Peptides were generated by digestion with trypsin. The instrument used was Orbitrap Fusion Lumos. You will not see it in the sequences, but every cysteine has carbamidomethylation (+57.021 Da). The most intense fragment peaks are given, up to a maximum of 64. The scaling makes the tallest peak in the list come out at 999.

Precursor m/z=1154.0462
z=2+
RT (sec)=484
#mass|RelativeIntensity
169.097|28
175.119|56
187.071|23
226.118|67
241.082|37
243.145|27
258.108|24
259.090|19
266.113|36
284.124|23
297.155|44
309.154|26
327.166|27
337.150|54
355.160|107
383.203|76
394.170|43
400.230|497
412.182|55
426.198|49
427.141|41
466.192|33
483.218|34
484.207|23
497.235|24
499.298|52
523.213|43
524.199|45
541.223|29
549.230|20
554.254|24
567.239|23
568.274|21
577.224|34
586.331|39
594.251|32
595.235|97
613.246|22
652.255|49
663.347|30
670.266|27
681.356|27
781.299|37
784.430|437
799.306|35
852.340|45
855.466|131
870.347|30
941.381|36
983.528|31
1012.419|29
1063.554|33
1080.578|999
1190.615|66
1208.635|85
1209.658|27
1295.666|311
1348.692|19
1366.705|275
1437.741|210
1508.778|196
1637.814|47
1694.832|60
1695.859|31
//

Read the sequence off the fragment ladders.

The neutral mass calculated from the precursor m/z 1154.0462 and charge 2+ is 2306.078 Da.

From the C-terminus, the y series, with water plus one proton (19.018) as its origin:
y1 175.119: +156.101 = R
y(n) 400.230: +225.111 = possibly P + Q (order not shown)
y(n) 499.298: +99.068 = V
y(n) 586.331: +87.033 = S
y(n) 784.430: +198.099 = possibly P + T (order not shown)
y(n) 855.466: +71.036 = A
y(n) 983.528: +128.062 = Q
y(n) 1080.578: +97.050 = P
y(n) 1208.635: +128.057 = Q
y(n) 1295.666: +87.031 = S
y(n) 1366.705: +71.039 = A
y(n) 1437.741: +71.036 = A
y(n) 1508.778: +71.037 = A
y(n) 1637.814: +129.036 = E
y(n) 1694.832: +57.018 = G
Beyond the last y ion, up to the whole peptide (MH+): 612.25 = a stretch of undetermined residues

b series, N-terminal residue first, counted from a proton (1.007):
b2 259.090: +258.083 = maybe E + E
b(n) 613.246: +354.156 = a stretch of undetermined residues
b(n) 670.266: +57.020 = G
b(n) 799.306: +129.040 = E
b(n) 870.347: +71.041 = A
b(n) 941.381: +71.034 = A
b(n) 1012.419: +71.038 = A

Reading, N- to C-terminus: <258.083><354.156>GEAAASQPQA<198.099>SV<225.111>R (unresolved stretches are given as masses).

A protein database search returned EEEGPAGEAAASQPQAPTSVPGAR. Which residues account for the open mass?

258.083 Da is EE, whose residues add up to 258.085.
354.156 Da is EGPA, whose residues add up to 354.154.
198.099 Da is PT, whose residues add up to 198.100.
225.111 Da is PGA, whose residues add up to 225.111.
Peptide mass: 2306.077 Da (calculated).

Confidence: 99%
Matched peaks: 169.097 is internal PA | 175.119 is y1+ | 187.071 is internal EG | 226.118 is internal QP | 241.082 is b2-H2O+ | 258.108 is internal AGE | 259.090 is b2+ | 266.113 is internal EGP-H2O | 284.124 is internal EGP | 297.155 is internal PQA | 355.160 is internal EGPA | 383.203 is y4-NH3+ | 400.230 is y4+ | 426.198 is internal PAGEA | 427.141 is b4-H2O+ | 497.235 is internal PAGEAA | 499.298 is y5+ | 524.199 is b5-H2O+ | 586.331 is y6+ | 595.235 is b6-H2O+ | 613.246 is b6+ | 652.255 is b7-H2O+ | 670.266 is b7+ | 781.299 is b8-H2O+ | 784.430 is y8+ | 799.306 is b8+ | 852.340 is b9-H2O+ | 855.466 is y9+ | 870.347 is b9+ | 941.381 is b10+ | 983.528 is y10+ | 1012.419 is b11+ | 1063.554 is y11-NH3+ | 1080.578 is y11+ | 1190.615 is y12-H2O+ | 1208.635 is y12+ | 1295.666 is y13+ | 1348.692 is y14-H2O+ | 1366.705 is y14+ | 1437.741 is y15+ | 1508.778 is y16+ | 1637.814 is y17+ | 1694.832 is y18+